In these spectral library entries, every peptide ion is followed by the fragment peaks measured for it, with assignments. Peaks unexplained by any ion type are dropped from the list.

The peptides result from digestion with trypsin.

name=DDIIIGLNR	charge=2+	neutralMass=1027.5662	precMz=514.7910
#Mass	rel_int	label
86.10	100	immonium L/I
87.06	3	immonium N
112.09	1	immonium R-NH3
171.11	1	internal IG
175.12	6	y1
199.18	4	internal II-CO
203.07	3	a2
227.17	1	internal II
231.06	6	b2
272.13	4	y2-NH3
316.15	4	a3
344.14	11	b3
459.27	17	y4
572.35	17	y5
685.44	8	y6
How sure: confident, 99%

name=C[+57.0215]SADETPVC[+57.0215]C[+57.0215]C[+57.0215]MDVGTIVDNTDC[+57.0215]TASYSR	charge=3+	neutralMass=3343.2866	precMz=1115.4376
#Mass	rel_int	label
248.07	5	b2
262.15	22	y2
301.10	10	b3-H2O
319.11	8	b3
321.07	13	internal C[+57.0215]C[+57.0215]
357.16	8	internal PVC[+57.0215]
425.21	10	y3
434.13	14	b4
512.25	45	y4
567.14	6	internal C[+57.0215]C[+57.0215]MD
583.29	13	y5
646.22	11	b6-H2O
664.23	14	b6
684.33	22	y6
844.36	79	y7
860.34	20	b8
959.39	16	y8
1060.43	10	y9
1174.48	83	y10
1272.49	7	y11-NH3
1289.51	100	y11
1388.58	64	y12
1659.72	9	y15
How sure: confident, 99%